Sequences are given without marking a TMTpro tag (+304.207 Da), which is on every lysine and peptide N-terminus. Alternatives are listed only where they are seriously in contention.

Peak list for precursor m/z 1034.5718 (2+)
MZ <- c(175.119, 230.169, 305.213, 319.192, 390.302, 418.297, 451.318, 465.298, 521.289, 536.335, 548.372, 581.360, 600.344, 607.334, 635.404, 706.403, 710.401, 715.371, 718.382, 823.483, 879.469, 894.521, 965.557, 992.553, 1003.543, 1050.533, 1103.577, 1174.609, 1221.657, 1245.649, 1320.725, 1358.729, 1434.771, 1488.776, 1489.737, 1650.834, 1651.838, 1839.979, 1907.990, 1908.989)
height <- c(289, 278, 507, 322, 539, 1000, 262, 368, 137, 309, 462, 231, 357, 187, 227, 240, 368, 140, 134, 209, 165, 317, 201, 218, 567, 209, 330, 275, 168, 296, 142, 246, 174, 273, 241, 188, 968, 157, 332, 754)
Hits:
  IYELAAGGTAVGTGLNTR, probability 90%
PTMs: only the fixed ones
Chemical formula: C84[13C]7H151N23[15N]2O29
Theoretical neutral mass: 2067.1285 Da
Precursor mass error: +0.3 ppm
From protein: Fumarate hydratase, mitochondrial (Fh, P97807)
Protein positions: 266-283
Taxon: Mus musculus
Neutral mass: 2067.129 Da
Assigned peaks:
y1: 175.119
cleaved tag: 305.213
a1: 390.302
b1: 418.297
b2: 581.360
b3: 710.401
y7: 718.382
b4: 823.483
b5: 894.521
b6: 965.557
y12: 1103.577
y13: 1174.609
y14: 1245.649
y15: 1358.729
y17: 1650.834

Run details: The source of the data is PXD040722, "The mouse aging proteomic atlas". The sample is from Mus musculus. Sample conditions: strain: C57BL/6J; genotype: wild type; mixed in run: ages 6, 15, 24 and 30 months. Proteins were proteolysed with trypsin. MS/MS acquired on Orbitrap Fusion Lumos.